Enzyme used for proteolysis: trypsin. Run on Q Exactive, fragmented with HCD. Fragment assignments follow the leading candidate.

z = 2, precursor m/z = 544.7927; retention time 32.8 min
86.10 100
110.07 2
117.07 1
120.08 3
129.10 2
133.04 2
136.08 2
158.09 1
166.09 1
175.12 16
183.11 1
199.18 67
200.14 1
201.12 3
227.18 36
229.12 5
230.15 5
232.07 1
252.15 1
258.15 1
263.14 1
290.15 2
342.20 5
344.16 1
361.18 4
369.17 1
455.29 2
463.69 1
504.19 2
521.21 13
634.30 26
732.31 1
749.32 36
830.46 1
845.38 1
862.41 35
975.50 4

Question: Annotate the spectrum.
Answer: 86.10 is imm(L/I); 199.18 is a2; 749.32 is y6; 227.18 is b2; 862.41 is y7; 634.30 is y5; 175.12 is y1; 521.21 is y4; 342.20 is int LID; 229.12 is int ID; 975.50 is y8; 361.18 is y3; 201.12 is int ID-CO; 504.19 is y4-NH3; 290.15 is y2; 133.04 is imm(C(cam)); 455.29 is b4; 344.16 is y3-NH3; 845.38 is y7-NH3; 158.09 is y1-NH3; 232.07 is int C[Carbamidomethyl]A

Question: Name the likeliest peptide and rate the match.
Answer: LLIDLC[Carbamidomethyl]ADR, near certain

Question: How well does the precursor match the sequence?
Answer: The deviation from the calculated m/z of 544.7921 is +1.2 ppm.

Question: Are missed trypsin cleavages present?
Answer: Missed cleavages: none.

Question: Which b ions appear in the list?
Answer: b2 and b4.